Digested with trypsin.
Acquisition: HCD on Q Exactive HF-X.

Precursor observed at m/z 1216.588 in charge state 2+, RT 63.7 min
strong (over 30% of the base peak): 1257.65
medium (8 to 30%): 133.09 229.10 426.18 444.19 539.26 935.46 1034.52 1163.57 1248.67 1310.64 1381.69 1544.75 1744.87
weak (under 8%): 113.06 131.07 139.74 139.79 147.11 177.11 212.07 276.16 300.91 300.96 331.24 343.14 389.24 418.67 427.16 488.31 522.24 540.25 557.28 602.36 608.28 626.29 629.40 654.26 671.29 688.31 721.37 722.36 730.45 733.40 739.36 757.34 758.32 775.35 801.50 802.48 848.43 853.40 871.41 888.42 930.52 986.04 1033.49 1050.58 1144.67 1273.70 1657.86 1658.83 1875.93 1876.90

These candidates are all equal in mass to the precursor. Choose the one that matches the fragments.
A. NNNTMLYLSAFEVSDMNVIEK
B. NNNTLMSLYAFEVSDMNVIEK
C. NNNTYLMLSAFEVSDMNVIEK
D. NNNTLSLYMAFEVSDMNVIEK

Best fit: B

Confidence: almost certain, 99%
Fragment matches:
  147.11 y1
  212.07 b2-NH3
  229.10 b2
  276.16 y2
  343.14 b3
  389.24 y3
  426.18 b4-H2O
  427.16 b4-NH3
  444.19 b4
  488.31 y4
  539.26 b5-H2O
  540.25 b5-NH3
  557.28 b5
  602.36 y5
  671.29 b6-NH3
  688.31 b6
  733.40 y6
  757.34 b7-H2O
  758.32 b7-NH3
  775.35 b7
  848.43 y7
  871.41 b8-NH3
  888.42 b8
  935.46 y8
  1033.49 b9-H2O
  1034.52 y9
  1163.57 y10
  1310.64 y11
  1381.69 y12
  1544.75 y13
  1657.86 y14
  1744.87 y15
  1875.93 y16